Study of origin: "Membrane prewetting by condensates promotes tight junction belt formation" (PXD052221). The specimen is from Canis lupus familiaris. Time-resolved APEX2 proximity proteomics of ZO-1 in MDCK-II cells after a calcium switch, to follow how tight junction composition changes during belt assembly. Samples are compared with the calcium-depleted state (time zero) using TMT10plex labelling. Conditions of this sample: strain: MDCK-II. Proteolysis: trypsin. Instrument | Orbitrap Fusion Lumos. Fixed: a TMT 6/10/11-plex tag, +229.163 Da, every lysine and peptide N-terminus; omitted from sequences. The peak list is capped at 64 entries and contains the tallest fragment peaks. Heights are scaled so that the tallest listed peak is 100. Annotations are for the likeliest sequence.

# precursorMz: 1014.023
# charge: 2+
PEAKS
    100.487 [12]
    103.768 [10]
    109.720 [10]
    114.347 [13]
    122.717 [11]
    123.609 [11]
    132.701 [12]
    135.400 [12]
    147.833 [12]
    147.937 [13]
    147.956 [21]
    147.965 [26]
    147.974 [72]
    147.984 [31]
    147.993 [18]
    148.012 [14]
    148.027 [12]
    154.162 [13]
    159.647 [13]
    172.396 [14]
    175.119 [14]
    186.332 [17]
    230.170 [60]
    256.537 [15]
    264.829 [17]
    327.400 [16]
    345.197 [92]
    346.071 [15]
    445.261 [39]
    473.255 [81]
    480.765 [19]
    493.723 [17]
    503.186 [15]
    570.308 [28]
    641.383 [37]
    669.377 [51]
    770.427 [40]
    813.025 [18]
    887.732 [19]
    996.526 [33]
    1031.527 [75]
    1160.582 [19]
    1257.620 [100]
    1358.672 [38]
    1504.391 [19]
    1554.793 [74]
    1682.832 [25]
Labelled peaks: 175.119 -> y1 +R, 1031.527 -> y9, 1257.620 -> y11 +PE, 1358.672 -> y12 +T, 1554.793 -> y14 +PV, 345.197 -> b1 +D, 473.255 -> b2 +Q, 570.308 -> b3 +P, 669.377 -> b4 +V, 770.427 -> b5 +T, 996.526 -> b7 +PE, 445.261 -> a2, 641.383 -> a4, 230.170 -> whole tag
First choice: DQPVTPEPTSQVTWGR
How sure: secure
Runners-up: n/a
PTMs: only the fixed ones
Molecular formula: C86[13C]4H140N23[15N]O29
Calculated monoisotopic mass: 2026.0323 Da
Bond coverage: 7 of 15